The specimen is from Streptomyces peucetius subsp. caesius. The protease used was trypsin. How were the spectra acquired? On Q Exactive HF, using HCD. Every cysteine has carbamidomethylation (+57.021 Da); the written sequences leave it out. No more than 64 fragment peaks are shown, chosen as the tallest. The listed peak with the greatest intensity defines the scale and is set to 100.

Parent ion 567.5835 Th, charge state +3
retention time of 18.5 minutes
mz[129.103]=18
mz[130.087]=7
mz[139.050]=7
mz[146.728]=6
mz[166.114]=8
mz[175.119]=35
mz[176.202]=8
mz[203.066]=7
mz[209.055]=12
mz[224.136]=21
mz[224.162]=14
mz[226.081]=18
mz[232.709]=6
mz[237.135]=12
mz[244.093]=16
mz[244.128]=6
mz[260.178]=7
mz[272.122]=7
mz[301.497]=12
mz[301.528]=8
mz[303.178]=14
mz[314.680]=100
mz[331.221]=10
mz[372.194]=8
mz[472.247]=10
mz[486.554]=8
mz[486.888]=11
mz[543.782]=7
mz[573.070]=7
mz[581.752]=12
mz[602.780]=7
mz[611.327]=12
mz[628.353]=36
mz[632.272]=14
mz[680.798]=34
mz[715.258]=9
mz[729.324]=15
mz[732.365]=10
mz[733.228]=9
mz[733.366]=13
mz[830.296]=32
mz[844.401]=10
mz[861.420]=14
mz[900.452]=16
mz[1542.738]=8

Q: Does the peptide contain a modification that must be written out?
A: No, there is none to report.

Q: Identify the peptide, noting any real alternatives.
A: ENPPTGSCDDPAERR
Match confidence: 99%

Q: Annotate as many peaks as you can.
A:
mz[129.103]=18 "?"
mz[130.087]=7 "?"
mz[139.050]=7 "?"
mz[146.728]=6 "?"
mz[166.114]=8 "y2++"
mz[175.119]=35 "y1"
mz[176.202]=8 "?"
mz[203.066]=7 "?"
mz[209.055]=12 "?"
mz[224.136]=21 "?"
mz[224.162]=14 "?"
mz[226.081]=18 "b2-H2O"
mz[232.709]=6 "?"
mz[237.135]=12 "?"
mz[244.093]=16 "b2"
mz[244.128]=6 "?"
mz[260.178]=7 "?"
mz[272.122]=7 "?"
mz[301.497]=12 "?"
mz[301.528]=8 "?"
mz[303.178]=14 "?"
mz[314.680]=100 "y5++"
mz[331.221]=10 "y2"
mz[372.194]=8 "y6++"
mz[472.247]=10 "?"
mz[486.554]=8 "y13+++"
mz[486.888]=11 "y13+++ 13C"
mz[543.782]=7 "?"
mz[573.070]=7 "?"
mz[581.752]=12 "y10++"
mz[602.780]=7 "?"
mz[611.327]=12 "y5-NH3"
mz[628.353]=36 "y5"
mz[632.272]=14 "y11++"
mz[680.798]=34 "y12++"
mz[715.258]=9 "?"
mz[729.324]=15 "y13++"
mz[732.365]=10 "?"
mz[733.228]=9 "?"
mz[733.366]=13 "?"
mz[830.296]=32 "?"
mz[844.401]=10 "?"
mz[861.420]=14 "?"
mz[900.452]=16 "?"
mz[1542.738]=8 "?"